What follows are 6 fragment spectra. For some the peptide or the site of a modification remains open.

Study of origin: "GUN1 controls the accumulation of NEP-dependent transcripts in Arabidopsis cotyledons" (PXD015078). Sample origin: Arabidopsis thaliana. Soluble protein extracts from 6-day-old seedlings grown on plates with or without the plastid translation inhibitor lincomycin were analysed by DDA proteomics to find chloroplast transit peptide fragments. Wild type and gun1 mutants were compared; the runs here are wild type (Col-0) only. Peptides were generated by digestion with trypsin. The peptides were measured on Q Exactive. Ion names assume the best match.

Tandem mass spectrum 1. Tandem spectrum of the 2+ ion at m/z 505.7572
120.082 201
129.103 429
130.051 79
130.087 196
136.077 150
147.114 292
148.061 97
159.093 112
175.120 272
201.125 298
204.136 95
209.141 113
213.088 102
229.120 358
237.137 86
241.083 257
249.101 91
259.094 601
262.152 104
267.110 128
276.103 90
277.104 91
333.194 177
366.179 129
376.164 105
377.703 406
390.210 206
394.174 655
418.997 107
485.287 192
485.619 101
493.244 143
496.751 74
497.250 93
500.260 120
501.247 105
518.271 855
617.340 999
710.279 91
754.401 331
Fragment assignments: y1 (175.120), int(HV-CO) (209.141), a2 (229.120), int(HV) (237.137), int(EH-H2O) (249.101), y2 (262.152), int(EH) (267.110), a3 (366.179), b3-H2O (376.164), y6++ (377.703), y3 (390.210), b3 (394.174), b4 (493.244), prec-H2O++ (496.751), y4-H2O (500.260), y4-NH3 (501.247), y4 (518.271), y5 (617.340), y6 (754.401)
Peptide candidates:
1. [+27.9949]-VEHVQQSR	strong, 85%
Modified residues: formylation on the N-terminus | Formula: C41H67N15O15 | Monoisotopic mass: 1009.4941 Da | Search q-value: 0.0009 | Measured neutral mass: 1009.500 Da | Residues whose order the peaks leave open: V1-E2

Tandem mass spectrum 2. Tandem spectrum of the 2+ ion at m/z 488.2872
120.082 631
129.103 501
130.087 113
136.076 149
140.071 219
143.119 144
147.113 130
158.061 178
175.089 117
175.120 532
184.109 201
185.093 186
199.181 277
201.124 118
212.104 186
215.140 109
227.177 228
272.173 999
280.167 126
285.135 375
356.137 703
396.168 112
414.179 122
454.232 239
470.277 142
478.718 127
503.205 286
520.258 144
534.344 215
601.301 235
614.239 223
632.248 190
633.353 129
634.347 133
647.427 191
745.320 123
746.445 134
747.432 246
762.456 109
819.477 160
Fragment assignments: imm F (120.082), a1 (129.103), y1 (175.120), y4 (534.344), y5 (647.427), y6 (762.456), y7 (819.477)
Peptide candidates:
1. [+27.9949]-KGDLFLVR	moderate, 80%
2. K[+27.9949]GDLFLVR	very weak, 5%
Measured neutral mass: 974.560 Da

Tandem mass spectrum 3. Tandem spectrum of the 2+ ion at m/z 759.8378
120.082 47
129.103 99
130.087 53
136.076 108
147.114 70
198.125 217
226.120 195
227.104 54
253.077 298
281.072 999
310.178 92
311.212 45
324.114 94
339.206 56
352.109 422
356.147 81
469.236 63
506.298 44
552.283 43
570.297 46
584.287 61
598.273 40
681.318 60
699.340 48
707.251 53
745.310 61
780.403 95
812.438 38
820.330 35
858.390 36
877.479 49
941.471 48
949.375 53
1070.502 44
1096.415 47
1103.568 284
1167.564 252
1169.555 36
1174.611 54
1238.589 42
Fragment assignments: y1-H2O (129.103), y1-NH3 (130.087), imm Y (136.076), y1 (147.114), int(PE) (227.104), a2 (253.077), b2 (281.072), y2 (310.178), a3 (324.114), b3 (352.109), int(PEE) (356.147), y4-CH4SO (506.298), y4 (570.297), y9++ (584.287), int(PEEIE) (598.273), y5 (699.340), b6 (707.251), int(PEEIEM[+15.9949]) (745.310), y6 (812.438), b7 (820.330), y7 (941.471), b8 (949.375), y8 (1070.502), b9 (1096.415), y9-CH4SO (1103.568), y9 (1167.564), y10-CH4SO (1174.611), y10 (1238.589)
Peptide candidates:
1. C[+39.9949]HAPEEIEM[+15.9949]IYK	moderate, 75%
Measured neutral mass: 1517.661 Da

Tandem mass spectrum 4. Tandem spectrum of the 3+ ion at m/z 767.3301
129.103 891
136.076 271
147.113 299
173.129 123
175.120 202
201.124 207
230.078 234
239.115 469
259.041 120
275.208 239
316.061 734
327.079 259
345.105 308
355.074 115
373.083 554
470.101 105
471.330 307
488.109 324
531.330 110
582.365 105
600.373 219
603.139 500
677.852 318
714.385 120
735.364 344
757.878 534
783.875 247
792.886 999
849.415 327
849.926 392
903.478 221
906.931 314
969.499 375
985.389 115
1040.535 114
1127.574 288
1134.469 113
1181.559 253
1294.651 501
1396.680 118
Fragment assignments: y1-H2O (129.103), y1 (147.113), int(DGG) (230.078), b2 (259.041), y2 (275.208), b3 (316.061), int(DGGD) (345.105), b4-H2O (355.074), b4 (373.083), b5-H2O (470.101), y4 (471.330), b5 (488.109), y5-H2O (582.365), y5 (600.373), b6 (603.139), y12++ (677.852), y13++ (735.364), y14-H2O++ (783.875), y14++ (792.886), y15++ (849.415), y8 (903.478), y16++ (906.931), y9 (1040.535), y10 (1127.574)
Peptide candidates:
1. C[+39.9949]DGGDDIDDVQSHSTDEPVKK	moderate, 75%
Measured neutral mass: 2298.968 Da

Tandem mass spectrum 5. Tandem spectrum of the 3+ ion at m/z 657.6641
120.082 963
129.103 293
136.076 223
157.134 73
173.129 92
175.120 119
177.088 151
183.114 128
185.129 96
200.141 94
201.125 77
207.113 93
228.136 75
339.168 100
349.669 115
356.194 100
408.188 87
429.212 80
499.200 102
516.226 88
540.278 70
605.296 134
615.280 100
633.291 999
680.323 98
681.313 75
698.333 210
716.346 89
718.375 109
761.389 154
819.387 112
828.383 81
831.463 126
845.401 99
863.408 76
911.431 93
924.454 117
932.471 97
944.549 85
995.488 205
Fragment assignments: imm F (120.082), imm Y (136.076), int(IA-CO) (157.134), int(IS-CO) (173.129), y2 (177.088), int(IS-H2O) (183.114), int(IA) (185.129), a2 (200.141), int(IS) (201.125), b2 (228.136), b3-NH3 (339.168), b3 (356.194), b4-NH3 (499.200), b4 (516.226), y6-H2O (615.280), y6 (633.291), b6-H2O (698.333), b6 (716.346), b12++ (718.375), y7 (761.389), b7-H2O (845.401), b7 (863.408), y8 (924.454), y9 (995.488)
Peptide candidates:
1. QVQC[+57.0215]ISFIAYKPPS[+27.9949]FTG	strong, 85%
Modified residues: carbamidomethylation on C4 and formylation on S14 | Formula: C91H135N21O26S | Monoisotopic mass: 1969.9608 Da | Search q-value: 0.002 | Measured neutral mass: 1969.970 Da | Residues whose order the peaks leave open: Q1-V2, I5-S6, P13-F15, T16-G17

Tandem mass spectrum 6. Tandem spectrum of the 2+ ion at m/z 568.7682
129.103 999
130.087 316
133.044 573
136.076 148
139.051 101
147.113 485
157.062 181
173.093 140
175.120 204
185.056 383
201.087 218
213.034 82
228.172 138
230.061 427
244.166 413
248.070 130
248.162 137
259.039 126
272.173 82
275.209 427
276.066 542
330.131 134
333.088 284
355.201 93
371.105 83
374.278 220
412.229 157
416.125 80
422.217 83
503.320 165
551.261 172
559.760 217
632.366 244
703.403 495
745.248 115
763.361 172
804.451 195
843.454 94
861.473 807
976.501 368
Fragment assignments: y1-H2O (129.103), y1-NH3 (130.087), a1 (133.044), y1 (147.113), int(TA) (173.093), int(AE) (201.087), int(VK) (228.172), a2 (248.070), b2-NH3 (259.039), y2 (275.209), b2 (276.066), int(AEE) (330.131), b3 (333.088), y3 (374.278), b4-H2O (416.125), y4 (503.320), prec-H2O++ (559.760), y5 (632.366), y6 (703.403), b7-H2O (745.248), y7 (804.451), y8-H2O (843.454), y8 (861.473), y9 (976.501)
Peptide candidates:
1. C[+57.0215]N[+0.9840]GTAEEVKK	very strong, 99%
Modified residues: carbamidomethylation on C1 and deamidation on N2 | Formula: C45H77N13O19S | Monoisotopic mass: 1135.5179 Da | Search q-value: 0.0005 | Measured neutral mass: 1135.522 Da | Residues whose order the peaks leave open: none